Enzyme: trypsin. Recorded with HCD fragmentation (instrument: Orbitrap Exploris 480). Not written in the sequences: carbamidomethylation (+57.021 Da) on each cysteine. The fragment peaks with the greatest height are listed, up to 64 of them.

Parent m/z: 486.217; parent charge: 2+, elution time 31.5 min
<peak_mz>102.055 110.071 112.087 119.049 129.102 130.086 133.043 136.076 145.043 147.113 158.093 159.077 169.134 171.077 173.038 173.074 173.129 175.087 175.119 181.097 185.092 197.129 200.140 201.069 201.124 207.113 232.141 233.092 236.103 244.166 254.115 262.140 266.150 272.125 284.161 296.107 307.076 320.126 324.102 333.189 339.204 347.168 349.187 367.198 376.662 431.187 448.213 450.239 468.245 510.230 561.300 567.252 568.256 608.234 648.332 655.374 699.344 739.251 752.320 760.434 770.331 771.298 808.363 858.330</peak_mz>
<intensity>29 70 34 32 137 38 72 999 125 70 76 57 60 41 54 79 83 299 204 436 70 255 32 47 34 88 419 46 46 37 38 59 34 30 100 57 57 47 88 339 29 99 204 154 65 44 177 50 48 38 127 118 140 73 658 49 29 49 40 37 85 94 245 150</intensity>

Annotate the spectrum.
175.119 y1, 333.189 y3, 448.213 y4, 561.300 y5, 648.332 y6, 808.363 y7, 324.102 b2, 158.093 y1-17, 431.187 y4-17, 296.107 a2, 112.087 Imm-R-17, 133.043 Imm-C(cam), 136.076 Imm-Y

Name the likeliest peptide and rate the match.
YCSIDGTR (confidence 99%)

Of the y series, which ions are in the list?
y1, y3, y4, y5, y6 and y7.

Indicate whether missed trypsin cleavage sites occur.
It has none.